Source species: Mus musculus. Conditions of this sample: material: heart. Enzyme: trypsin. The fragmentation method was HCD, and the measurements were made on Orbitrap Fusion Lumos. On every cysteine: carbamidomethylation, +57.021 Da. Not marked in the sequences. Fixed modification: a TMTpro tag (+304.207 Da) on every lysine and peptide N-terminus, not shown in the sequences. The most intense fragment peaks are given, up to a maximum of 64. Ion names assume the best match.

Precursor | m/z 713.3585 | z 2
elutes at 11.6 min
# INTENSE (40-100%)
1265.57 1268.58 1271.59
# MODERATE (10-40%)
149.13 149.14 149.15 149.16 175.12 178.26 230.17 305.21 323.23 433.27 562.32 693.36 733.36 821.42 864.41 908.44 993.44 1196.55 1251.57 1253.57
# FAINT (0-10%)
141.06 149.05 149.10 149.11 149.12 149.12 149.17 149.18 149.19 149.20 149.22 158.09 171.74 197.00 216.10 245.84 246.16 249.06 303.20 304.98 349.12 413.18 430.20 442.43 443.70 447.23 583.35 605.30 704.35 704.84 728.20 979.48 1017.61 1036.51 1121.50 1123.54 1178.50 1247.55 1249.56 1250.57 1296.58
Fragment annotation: [(305.21, "whole tag"), (175.12, "y1"), (864.41, "y8"), (993.44, "y9"), (433.27, "b1"), (562.32, "b2"), (693.36, "b3"), (908.44, "b5"), (821.42, "b4"), (733.36, "y7"), (430.20, "y4-17"), (216.10, "SAG internal"), (704.35, "parent-18^2"), (1036.51, "b7"), (979.48, "b6"), (447.23, "y4"), (605.30, "y6"), (1123.54, "b8"), (158.09, "y1-17"), (704.84, "parent-17^2")]
Sequence: QEMQSAGSQR
Match probability: 0.99
Monoisotopic mass: 1424.7003 Da; Explained intensity: 28%; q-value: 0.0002; Protein match: Heterogeneous nuclear ribonucleoprotein A3 (Hnrnpa3, Q8BG05); Protein positions: 205-214; Species: Mus musculus; Observed mass: 1424.702 Da